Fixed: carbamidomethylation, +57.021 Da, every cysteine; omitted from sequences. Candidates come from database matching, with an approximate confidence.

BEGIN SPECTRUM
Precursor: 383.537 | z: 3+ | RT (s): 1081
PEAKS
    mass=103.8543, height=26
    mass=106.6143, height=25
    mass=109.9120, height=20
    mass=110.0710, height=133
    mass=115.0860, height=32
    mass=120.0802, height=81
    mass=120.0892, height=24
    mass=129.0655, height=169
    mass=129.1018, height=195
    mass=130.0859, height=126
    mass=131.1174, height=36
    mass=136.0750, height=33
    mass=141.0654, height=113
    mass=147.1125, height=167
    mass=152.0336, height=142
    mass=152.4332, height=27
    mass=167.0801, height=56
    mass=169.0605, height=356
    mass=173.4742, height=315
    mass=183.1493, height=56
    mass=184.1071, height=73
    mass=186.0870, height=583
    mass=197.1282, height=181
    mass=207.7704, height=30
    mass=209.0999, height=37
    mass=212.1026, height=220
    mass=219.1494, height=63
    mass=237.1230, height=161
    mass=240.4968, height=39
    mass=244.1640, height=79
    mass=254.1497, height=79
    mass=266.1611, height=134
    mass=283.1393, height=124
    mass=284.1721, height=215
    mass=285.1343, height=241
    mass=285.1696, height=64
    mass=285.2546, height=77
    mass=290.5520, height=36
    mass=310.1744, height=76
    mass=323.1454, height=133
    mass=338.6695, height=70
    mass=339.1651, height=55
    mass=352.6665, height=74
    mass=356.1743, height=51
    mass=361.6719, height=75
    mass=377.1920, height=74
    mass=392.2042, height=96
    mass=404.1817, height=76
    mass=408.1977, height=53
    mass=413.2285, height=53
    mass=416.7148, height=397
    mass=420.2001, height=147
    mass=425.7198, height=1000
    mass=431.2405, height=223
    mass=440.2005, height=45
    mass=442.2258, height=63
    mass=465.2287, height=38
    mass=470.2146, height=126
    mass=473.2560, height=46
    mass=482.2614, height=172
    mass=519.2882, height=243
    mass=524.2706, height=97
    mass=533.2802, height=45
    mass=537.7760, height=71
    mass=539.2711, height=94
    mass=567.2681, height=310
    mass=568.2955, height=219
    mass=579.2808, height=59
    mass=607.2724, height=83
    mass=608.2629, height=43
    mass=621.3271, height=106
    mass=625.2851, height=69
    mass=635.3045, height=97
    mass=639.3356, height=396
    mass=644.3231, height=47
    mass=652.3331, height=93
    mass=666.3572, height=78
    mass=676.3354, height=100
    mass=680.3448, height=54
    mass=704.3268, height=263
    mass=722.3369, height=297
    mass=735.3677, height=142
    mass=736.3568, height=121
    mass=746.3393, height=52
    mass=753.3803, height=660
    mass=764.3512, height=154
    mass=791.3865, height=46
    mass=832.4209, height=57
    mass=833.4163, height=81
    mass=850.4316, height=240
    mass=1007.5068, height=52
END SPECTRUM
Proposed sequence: GQLPNAHFHK
Reliability: secure
Modifications: none; Theoretical neutral mass: 1147.5887 Da; Intensity explained: 57%; Cleavages seen: 8 of 9; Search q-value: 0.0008
Fragment ions:
147.1125  y1
284.1721  y2
431.2405  y3
568.2955  y4
639.3356  y5
753.3803  y6
377.1920  y6²⁺
850.4316  y7
425.7198  y7²⁺
482.2614  y8²⁺
186.0870  b2
129.1018  y1-H2O
130.0859  y1-NH3
266.1611  y2-H2O
413.2285  y3-H2O
736.3568  y6-NH3
537.7760  y9-NH3²⁺
169.0605  b2-NH3
184.1071  PN-CO internal
212.1026  PN internal
283.1393  PNA internal
285.1343  HF internal
323.1454  NAH internal
356.1743  AHF internal
420.2001  PNAH internal
470.2146  NAHF internal
567.2681  PNAHF internal
704.3268  PNAHFH internal
110.0710  imm(H)
120.0802  imm(F)

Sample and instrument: Biological source: Schizosaccharomyces japonicus. Cells lysed in RIPA buffer; biotinylated proteins captured on streptavidin beads, trypsin-digested, desalted on SOLAµ plates; label-free nanoLC-MS/MS (Easy-nLC 1200, 60-min C18 gradient) on Orbitrap Fusion; MaxQuant search. Experimental condition: material: vegetative cells; genotype: parental strain (untagged); treatment: no bait (parental control); extract: streptavidin enrichment of biotinylated proteins. Digestion enzyme: trypsin. These are HCD spectra acquired on Orbitrap Fusion.